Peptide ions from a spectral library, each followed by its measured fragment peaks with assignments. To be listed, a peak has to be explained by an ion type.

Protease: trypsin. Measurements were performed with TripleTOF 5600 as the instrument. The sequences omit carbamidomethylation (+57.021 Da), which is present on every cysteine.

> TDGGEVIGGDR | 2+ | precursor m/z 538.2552
- 217.082 -> 29 <b2>
- 331.120 -> 24 <b4>
- 343.159 -> 19 <internal GGEV>
- 404.191 -> 71 <y4>
- 517.272 -> 100 <y5>
- 616.343 -> 77 <y6>
- 745.375 -> 25 <y7>
- 859.425 -> 53 <y9>
- 974.466 -> 18 <y10>
Confidence in the match: high, 99%

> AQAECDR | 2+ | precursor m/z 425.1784
- 175.118 -> 21 <y1>
- 200.103 -> 45 <b2>
- 271.138 -> 12 <b3>
- 276.062 -> 16 <internal CD>
- 433.148 -> 8 <y3-NH3>
- 450.177 -> 21 <y3>
- 579.221 -> 58 <y4>
- 633.224 -> 12 <y5-NH3>
- 650.257 -> 100 <y5>
- 761.297 -> 29 <y6-NH3>
Confidence in the match: high, 98%

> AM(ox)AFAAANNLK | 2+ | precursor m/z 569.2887
- 147.112 -> 11 <y1>
- 155.082 -> 11 <b2-CH4SO>
- 219.079 -> 71 <b2>
- 290.119 -> 59 <b3>
- 361.188 -> 13 <internal AFAA>
- 371.172 -> 15 <internal AANN>
- 374.248 -> 16 <y3>
- 413.216 -> 11 <internal ANNL>
- 437.189 -> 18 <b4>
- 471.256 -> 16 <y4-NH3>
- 488.282 -> 28 <y4>
- 508.231 -> 11 <b5>
- 559.332 -> 35 <y5>
- 579.265 -> 11 <b6>
- 630.365 -> 59 <y6>
- 684.368 -> 11 <y7-NH3>
- 701.385 -> 83 <y7>
- 848.473 -> 60 <y8>
- 919.487 -> 100 <y9>
Confidence in the match: high, 99%

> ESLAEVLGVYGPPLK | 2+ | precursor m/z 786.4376
- 217.079 -> 12 <b2>
- 312.152 -> 24 <b3-H2O>
- 401.200 -> 16 <b4>
- 511.327 -> 65 <y5>
- 611.302 -> 20 <b6-H2O>
- 629.313 -> 36 <b6>
- 674.398 -> 52 <y6>
- 742.388 -> 16 <b7>
- 773.463 -> 12 <y7>
- 799.417 -> 17 <b8>
- 830.472 -> 100 <y8>
- 1042.614 -> 63 <y10>
- 1061.570 -> 22 <b10>
- 1171.686 -> 44 <y11>
- 1242.705 -> 24 <y12>
Confidence in the match: high, 99%

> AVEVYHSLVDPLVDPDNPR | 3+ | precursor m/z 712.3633
- 211.144 -> 11 <internal PL>
- 255.146 -> 6 <y2-NH3>
- 272.164 -> 7 <a3>
- 300.152 -> 7 <b3>
- 326.170 -> 7 <internal DPL>
- 386.213 -> 16 <y3>
- 399.222 -> 7 <b4>
- 501.244 -> 6 <y4>
- 581.266 -> 6 <y5-NH3>
- 598.299 -> 100 <y5>
- 786.377 -> 6 <b7>
- 812.390 -> 39 <y7>
- 899.479 -> 7 <b8>
- 925.462 -> 11 <y8>
- 998.544 -> 9 <b9>
- 1022.528 -> 39 <y9>
- 1113.542 -> 42 <b10>
- 1210.614 -> 17 <b11>
- 1323.692 -> 9 <b12>
Confidence in the match: high, 99%